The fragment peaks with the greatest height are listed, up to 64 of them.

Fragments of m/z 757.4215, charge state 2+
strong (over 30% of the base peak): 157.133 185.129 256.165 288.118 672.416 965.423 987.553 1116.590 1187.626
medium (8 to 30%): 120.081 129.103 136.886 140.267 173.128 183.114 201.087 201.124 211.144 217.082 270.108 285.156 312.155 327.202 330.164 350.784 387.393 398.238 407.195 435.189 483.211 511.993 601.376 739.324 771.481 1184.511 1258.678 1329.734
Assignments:
- y5, 601.38
- y6 +A, 672.42
- y7 +V, 771.48
- y9 +SE, 987.55
- y10 +E, 1116.59
- y11 +A, 1187.63
- y12 +A, 1258.68
- y13 +A, 1329.73
- b2 +AL, 185.13
- b3 +A, 256.17
- b4 +A, 327.20
- b5 +A, 398.24
- y1-H2O, 129.10
- a2, 157.13
- internal AE, 201.09
- internal ES, 217.08
- internal AES-H2O, 270.11
- internal AES, 288.12
Shortlist:
* ALAAAESEVAALNRK [very high]
Modified residues: none
Theoretical neutral mass: 1512.8260 Da
Precursor error: +1.6 ppm
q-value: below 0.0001
Protein: Tropomyosin-1 isoform X1 (LOC103507752, A0A1S4EA30)
Protein positions: 77-91
Species: Diaphorina citri
Observed mass: 1512.828 Da
Order taken from the database: A1-L2, S7-E8, A11-K15

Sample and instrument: The biological source of the sample is Diaphorina citri. Cleaved with trypsin. The spectra were recorded on Q Exactive.